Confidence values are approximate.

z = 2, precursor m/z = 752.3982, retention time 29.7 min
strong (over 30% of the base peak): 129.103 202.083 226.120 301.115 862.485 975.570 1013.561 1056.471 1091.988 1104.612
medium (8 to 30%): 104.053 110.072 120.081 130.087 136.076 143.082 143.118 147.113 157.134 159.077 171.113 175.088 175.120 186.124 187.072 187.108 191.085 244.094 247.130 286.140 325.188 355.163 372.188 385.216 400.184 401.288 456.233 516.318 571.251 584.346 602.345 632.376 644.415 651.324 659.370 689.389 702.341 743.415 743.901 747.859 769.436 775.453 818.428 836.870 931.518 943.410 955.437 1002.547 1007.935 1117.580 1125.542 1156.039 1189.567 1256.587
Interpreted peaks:
175.120 y1 +R
401.288 y3 +LI
516.318 y4 +D
644.415 y5 +K
775.453 y6 +M
862.485 y7 +S
975.570 y8 +L
1104.612 y9 +E
602.345 y10^2+ +V
659.370 y11^2+ +N
187.072 b2 +GE
301.115 b3 +N
400.184 b4 +V
159.077 a2
372.188 a4
104.053 immonium M
Match: GENVELSMKDLIR - 0.50; alternatively GENVEISMKDLIR - 0.50

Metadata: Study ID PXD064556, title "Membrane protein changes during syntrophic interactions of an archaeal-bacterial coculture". Organisms in this study: Nitratidesulfovibrio vulgaris str. Hildenborough and Methanococcus maripaludis S2. The sample: treatment: monoculture; material: whole cells; medium: CCMA medium, anaerobic, 37 °C; time: stationary phase. Protease: trypsin. Instrument and fragmentation method: Orbitrap Exploris 480, HCD.